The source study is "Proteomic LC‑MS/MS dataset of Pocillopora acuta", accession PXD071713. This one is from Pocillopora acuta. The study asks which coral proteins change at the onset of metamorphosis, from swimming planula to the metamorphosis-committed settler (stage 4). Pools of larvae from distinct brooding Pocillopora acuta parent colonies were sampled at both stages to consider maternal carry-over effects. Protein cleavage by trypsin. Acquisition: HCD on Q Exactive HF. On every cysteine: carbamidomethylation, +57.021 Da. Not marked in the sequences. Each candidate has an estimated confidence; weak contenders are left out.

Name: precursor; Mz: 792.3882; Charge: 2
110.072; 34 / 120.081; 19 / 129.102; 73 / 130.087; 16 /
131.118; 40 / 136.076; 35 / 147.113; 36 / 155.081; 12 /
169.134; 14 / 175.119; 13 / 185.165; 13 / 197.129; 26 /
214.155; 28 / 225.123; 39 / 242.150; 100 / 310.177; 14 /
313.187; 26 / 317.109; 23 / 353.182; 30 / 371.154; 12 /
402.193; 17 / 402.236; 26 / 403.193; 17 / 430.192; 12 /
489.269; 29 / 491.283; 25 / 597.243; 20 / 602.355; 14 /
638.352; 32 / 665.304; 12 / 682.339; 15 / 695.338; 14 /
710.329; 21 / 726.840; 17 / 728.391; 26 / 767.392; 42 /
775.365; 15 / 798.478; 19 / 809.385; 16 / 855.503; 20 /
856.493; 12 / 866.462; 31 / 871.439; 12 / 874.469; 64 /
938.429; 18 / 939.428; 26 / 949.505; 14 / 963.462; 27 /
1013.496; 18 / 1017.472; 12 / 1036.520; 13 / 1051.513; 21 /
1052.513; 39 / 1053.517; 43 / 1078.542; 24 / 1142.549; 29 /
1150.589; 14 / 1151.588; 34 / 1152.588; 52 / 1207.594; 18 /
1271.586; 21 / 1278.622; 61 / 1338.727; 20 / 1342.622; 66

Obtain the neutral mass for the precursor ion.
The neutral mass is 1582.762 Da, from (m/z − 1.00728) × 2.

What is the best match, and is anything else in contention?
IQAEEM[Oxidation]VEFSSGLK
Match probability: 0.99

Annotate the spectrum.
y(1) at 147.113 | y(5) at 491.283 | y(6) at 638.352 | y(7) at 767.392 | y(8) at 866.462 | y(9) at 1013.496 | y(10) at 1142.549 | y(11) at 1271.586 | y(12) at 1342.622 | b(2) at 242.150 | b(3) at 313.187 | y(1)-H2O at 129.102 | y(1)-NH3 at 130.087 | y(9)-CH4SO at 949.505 | y(10)-CH4SO at 1078.542 | y(11)-CH4SO at 1207.594 | y(12)-CH4SO at 1278.622 | y(13)-H2O^2+ at 726.840 | b(2)-NH3 at 225.123 | a(2) at 214.155 | imm(F) at 120.081

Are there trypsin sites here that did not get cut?
It has none.

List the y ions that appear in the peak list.
y1, y5, y6, y7, y8, y9, y10, y11 and y12.